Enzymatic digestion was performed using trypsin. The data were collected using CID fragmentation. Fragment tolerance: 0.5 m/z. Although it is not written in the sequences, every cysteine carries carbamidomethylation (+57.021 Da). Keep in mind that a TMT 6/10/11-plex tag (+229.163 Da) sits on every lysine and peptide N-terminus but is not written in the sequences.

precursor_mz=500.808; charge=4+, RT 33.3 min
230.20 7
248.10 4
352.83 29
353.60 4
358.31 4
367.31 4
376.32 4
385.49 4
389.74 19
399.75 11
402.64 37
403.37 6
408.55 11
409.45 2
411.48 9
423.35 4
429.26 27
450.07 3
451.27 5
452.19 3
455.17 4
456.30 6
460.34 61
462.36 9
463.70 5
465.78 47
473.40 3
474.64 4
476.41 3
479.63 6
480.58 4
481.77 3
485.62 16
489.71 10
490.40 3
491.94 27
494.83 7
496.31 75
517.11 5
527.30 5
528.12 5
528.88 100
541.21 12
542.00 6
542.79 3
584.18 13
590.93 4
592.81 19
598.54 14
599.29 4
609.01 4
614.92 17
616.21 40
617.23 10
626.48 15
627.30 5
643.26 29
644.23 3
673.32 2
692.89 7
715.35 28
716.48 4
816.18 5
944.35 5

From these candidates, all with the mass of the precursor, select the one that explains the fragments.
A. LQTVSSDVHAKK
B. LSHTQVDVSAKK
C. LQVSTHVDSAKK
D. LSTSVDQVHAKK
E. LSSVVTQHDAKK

LSSVVTQHDAKK, candidate E.

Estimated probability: 0.99
Peaks accounted for: y1 = 376.32; y4^2 = 460.34; y5^2 = 528.88; y6^2 = 592.81; y7^2 = 643.26; y7^3 = 429.26; y8^2 = 692.89; y8^3 = 462.36; b4 = 616.21; b5 = 715.35; b8^2 = 541.21; b6-H2O^2 = 399.75; parent-H2O^4 = 496.31; b4 M+1 = 617.23